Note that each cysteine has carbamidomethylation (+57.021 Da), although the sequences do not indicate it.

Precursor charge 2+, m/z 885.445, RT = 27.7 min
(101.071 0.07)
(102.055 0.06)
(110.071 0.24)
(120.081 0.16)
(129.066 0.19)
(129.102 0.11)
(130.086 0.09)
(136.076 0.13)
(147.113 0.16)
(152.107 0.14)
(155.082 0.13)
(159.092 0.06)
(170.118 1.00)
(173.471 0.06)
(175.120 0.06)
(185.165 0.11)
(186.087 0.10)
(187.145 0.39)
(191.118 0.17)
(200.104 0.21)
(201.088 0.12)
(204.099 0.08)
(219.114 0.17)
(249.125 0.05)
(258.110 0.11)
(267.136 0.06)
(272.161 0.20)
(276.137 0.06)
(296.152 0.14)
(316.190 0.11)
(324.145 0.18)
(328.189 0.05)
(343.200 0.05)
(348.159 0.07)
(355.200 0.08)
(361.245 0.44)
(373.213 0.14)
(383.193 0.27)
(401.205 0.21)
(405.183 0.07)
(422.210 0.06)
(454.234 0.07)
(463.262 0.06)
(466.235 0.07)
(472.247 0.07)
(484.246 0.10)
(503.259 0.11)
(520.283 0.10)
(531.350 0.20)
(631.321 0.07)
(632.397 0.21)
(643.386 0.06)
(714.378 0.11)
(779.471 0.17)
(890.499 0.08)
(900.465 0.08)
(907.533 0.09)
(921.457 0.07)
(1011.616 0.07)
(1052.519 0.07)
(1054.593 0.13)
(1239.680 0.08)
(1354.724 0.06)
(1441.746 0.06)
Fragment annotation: y1 (147.113); y2 (361.245); y4 (531.350); y5 (632.397); y6 (779.471); y7 (907.533); y8 (1054.593); y10 (1239.680); y11 (1354.724); y12 (1441.746); b2 (129.066); b3 (200.104); y1-H2O (129.102); y1-NH3 (130.086); y7-NH3 (890.499); a2 (101.071); internal GAE (258.110); internal TGI (272.161); Imm-E (102.055); Imm-F (120.081)
First choice: AGAESDGQFQFTGIK[hydroxyisobutyryl]K
How sure: fairly high, 90%
Modifications: hydroxyisobutyrylation on K15; Theoretical neutral mass: 1768.8632 Da; Matched intensity: 34%; Protein match: ATP synthase F(0) complex subunit k, mitochondrial (Atp5mk, Q78IK2); Protein's organism: Mus musculus; Measured neutral mass: 1768.875 Da

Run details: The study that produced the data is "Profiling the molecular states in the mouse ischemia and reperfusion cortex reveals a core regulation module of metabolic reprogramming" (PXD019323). Sample species: Mus musculus. Enzyme used for proteolysis: trypsin. Acquired on Q Exactive Plus with HCD.